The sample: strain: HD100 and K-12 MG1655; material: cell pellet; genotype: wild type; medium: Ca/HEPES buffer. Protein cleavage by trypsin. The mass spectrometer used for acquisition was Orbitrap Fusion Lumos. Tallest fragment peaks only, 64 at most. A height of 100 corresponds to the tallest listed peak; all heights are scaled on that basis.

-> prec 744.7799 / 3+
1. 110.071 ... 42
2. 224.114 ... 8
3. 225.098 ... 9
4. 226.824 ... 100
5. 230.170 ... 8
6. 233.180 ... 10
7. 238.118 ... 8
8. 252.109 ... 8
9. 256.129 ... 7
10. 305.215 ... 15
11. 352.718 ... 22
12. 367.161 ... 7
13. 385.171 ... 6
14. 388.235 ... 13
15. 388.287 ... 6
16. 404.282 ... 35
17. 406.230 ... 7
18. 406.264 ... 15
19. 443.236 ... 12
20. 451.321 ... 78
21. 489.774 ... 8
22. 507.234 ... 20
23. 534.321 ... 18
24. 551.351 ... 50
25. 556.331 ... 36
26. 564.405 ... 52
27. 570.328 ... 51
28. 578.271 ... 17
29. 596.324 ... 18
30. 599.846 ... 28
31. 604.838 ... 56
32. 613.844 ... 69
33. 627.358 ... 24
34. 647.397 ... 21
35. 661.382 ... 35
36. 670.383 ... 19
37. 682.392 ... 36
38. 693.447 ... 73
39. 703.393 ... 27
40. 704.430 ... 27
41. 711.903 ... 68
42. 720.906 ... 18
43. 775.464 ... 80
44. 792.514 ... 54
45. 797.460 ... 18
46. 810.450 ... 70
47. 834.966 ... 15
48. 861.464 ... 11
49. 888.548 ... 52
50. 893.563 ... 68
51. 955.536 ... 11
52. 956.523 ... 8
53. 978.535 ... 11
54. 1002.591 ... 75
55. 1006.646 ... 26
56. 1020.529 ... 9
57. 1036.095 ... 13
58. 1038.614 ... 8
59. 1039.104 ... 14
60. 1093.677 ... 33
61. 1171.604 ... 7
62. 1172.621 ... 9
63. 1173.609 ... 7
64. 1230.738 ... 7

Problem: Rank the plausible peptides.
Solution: (tmtpro)-TQLGAINHSLTVELK(tmtpro)
How sure: high, 99%
Alternatives: none in contention

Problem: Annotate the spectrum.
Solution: {"110.071": "imm. H", "224.114": "internal NH-CO", "225.098": "internal HS", "252.109": "internal NH", "305.215": "cleaved tag", "406.264": "b1", "451.321": "y1", "534.321": "b2", "564.405": "y2", "570.328": "b8²⁺", "604.838": "b9-H2O²⁺", "613.844": "b9²⁺", "661.382": "b10-H2O²⁺", "670.383": "b10²⁺", "693.447": "y3", "704.430": "b4", "711.903": "b11-H2O²⁺", "720.906": "b11²⁺", "775.464": "b5", "792.514": "y4", "834.966": "b13²⁺", "888.548": "b6", "893.563": "y5", "1002.591": "b7", "1006.646": "y6", "1093.677": "y7", "1230.738": "y8"}

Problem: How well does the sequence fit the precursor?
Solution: Calc. m/z 744.7784, error +2.0 ppm.

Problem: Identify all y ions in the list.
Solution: y1, y2, y3, y4, y5, y6, y7 and y8.

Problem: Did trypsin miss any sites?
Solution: No site was missed.